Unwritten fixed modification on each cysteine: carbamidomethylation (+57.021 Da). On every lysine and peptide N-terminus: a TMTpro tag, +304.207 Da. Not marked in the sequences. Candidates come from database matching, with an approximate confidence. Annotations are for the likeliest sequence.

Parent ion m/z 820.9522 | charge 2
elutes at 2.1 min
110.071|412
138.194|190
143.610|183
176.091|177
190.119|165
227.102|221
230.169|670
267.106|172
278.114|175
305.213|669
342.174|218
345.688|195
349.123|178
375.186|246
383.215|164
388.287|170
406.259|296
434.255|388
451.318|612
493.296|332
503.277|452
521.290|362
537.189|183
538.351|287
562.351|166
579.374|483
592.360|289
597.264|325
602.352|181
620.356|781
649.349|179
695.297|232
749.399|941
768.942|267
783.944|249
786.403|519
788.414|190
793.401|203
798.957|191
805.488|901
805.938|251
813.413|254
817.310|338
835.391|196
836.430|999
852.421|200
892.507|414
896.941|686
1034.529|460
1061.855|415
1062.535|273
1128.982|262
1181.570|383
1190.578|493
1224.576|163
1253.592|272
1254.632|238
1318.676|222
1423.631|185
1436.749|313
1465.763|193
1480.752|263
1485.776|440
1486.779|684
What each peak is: 451.32: y1 +K; 579.37: y2 +Q; 805.49: y4 +PE; 892.51: y5 +S; 434.26: b1 +E; 521.29: b2 +S; 620.36: b3 +V; 749.40: b4 +E; 836.43: b5 +S; 1062.54: b7 +PE; 1190.58: b8 +Q; 562.35: y2-NH3; 503.28: b2-H2O; 602.35: b3-H2O; 406.26: a1; 493.30: a2; 592.36: a3; 1034.53: a7; 305.21: intact tag
Candidate peptides:
1. ESVESPEQK (confident, 99%)
Precursor mass error: -1.0 ppm; Share of listed intensity explained: 44%; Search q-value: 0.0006

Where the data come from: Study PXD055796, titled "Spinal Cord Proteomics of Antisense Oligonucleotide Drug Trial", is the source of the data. The specimen is from Homo sapiens. Conditions of this sample: run type: fraction series; material: spinal cord tissue; extract: high-pH reversed-phase peptide fraction; fraction: 43. Protease: trypsin. Fragmentation: HCD; instrument: Orbitrap Astral.